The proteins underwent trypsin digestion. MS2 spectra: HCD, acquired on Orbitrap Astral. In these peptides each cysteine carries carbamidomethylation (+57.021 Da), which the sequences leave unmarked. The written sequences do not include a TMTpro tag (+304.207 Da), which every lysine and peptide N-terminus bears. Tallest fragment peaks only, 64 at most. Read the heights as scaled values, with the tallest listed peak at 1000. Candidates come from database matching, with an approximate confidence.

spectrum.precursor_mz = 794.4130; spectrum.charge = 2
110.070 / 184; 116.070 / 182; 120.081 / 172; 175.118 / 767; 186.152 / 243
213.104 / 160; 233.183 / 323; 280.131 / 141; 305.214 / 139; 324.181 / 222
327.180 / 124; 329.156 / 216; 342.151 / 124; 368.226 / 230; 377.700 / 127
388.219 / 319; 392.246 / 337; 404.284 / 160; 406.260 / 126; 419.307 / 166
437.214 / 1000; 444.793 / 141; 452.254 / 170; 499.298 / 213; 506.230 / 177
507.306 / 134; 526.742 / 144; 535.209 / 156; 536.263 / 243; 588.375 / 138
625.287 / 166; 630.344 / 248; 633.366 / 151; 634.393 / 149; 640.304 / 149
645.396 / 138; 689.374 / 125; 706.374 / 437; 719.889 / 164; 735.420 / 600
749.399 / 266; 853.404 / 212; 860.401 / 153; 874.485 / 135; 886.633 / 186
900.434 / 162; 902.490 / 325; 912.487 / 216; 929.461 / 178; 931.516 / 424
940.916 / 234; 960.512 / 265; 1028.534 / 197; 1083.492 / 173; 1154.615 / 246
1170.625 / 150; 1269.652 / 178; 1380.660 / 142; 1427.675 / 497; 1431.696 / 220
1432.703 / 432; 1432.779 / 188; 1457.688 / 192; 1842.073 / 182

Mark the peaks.
175.118 (y1 +R) | 437.214 (y3 +FD) | 853.404 (y7) | 1083.492 (y9 +TE) | 392.246 (b1 +S) | 735.420 (b4 +LTE) | 535.209 (y4-NH3) | 120.081 (immonium F) | 305.214 (tag ion)

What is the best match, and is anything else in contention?
SLTEISTDFDR
Est. probability: 0.99

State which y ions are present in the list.
y1, y3, y7 and y9.